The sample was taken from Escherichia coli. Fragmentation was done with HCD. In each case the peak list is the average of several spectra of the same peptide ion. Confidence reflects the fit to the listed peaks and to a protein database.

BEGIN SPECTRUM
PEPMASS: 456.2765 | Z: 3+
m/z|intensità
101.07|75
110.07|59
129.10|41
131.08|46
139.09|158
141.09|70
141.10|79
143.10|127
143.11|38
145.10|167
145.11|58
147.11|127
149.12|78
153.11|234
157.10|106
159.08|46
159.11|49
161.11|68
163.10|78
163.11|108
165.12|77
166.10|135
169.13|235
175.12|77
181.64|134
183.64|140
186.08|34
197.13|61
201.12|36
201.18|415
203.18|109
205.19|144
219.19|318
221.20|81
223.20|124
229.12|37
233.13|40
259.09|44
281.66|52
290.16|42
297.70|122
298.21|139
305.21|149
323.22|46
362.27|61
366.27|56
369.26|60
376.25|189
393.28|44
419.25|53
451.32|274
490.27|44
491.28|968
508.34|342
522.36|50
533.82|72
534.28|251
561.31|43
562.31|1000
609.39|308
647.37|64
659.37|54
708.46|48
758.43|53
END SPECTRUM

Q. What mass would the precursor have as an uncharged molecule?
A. In daltons, 1365.808, from (m/z − 1.00728) × 3.

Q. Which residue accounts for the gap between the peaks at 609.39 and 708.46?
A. The two peaks differ by 99.07; this matches valine (V), residue mass 99.07.

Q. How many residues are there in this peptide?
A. 8 residues long.

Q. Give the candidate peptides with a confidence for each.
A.
#1 (itraq8)-ADAPVTGK(itraq8), probability 0.99

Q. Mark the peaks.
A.
- 305.21: cleaved tag
- 376.25: b1
- 451.32: y1
- 491.28: b2
- 508.34: y2
- 562.31: b3
- 609.39: y3
- 659.37: b4
- 708.46: y4
- 758.43: b5

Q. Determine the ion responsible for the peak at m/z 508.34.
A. m/z 508.34 is identified as y2, representing the last 2 residues (GK), charge 1+.

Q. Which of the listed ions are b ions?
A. b1, b2, b3, b4 and b5.

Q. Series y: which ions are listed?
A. y1, y2, y3 and y4.